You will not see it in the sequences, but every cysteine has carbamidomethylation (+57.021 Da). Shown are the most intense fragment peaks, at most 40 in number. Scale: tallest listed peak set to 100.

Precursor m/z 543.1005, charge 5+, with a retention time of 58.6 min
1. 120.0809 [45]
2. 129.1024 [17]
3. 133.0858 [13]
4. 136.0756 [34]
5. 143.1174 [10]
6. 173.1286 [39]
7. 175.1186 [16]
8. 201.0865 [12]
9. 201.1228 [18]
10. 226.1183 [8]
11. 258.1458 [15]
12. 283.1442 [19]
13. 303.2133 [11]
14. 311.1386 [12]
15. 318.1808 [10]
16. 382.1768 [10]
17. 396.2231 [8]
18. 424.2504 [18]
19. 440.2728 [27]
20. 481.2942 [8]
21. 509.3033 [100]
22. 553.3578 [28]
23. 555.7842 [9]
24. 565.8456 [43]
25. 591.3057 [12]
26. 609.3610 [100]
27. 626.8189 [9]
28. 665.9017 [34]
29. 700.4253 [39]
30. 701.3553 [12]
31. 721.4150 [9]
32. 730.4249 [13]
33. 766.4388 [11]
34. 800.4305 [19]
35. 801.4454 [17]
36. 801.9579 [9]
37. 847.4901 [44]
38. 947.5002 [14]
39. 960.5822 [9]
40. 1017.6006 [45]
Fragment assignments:
  509.3033 y8²⁺
  609.3610 y10²⁺
  1017.6006 y8
  120.0809 immonium F
  847.4901 y6
  565.8456 y9²⁺
  700.4253 y5
  173.1286 internal IS-CO
  665.9017 y11²⁺
  136.0756 immonium Y
  553.3578 y4
  440.2728 y3
  800.4305 b7
  283.1442 internal FY-CO
  424.2504 y6²⁺
  201.1228 internal IS
  175.1186 y1
  258.1458 internal KE
  947.5002 b8
  730.4249 y12²⁺
  201.0865 internal AE
  701.3553 b6
  311.1386 internal FY
  591.3057 b10²⁺
  303.2133 y2
  318.1808 internal AVF
  382.1768 internal FYA
  721.4150 y12-H2O²⁺
  626.8189 b11²⁺
  555.7842 b9²⁺
  960.5822 y7
  226.1183 internal PQ
  396.2231 internal PQAV
ID: FKEPQAVFYAAEISIGLFFLHKR
Confidence: secure, 99%
Chemical formula: C132H195N31O31; Explained intensity: 91%; Protein's organism: Homo sapiens; Neutral mass: 2710.466 Da

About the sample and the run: Species: Homo sapiens. The protease used was trypsin. The peptide ions were fragmented by HCD.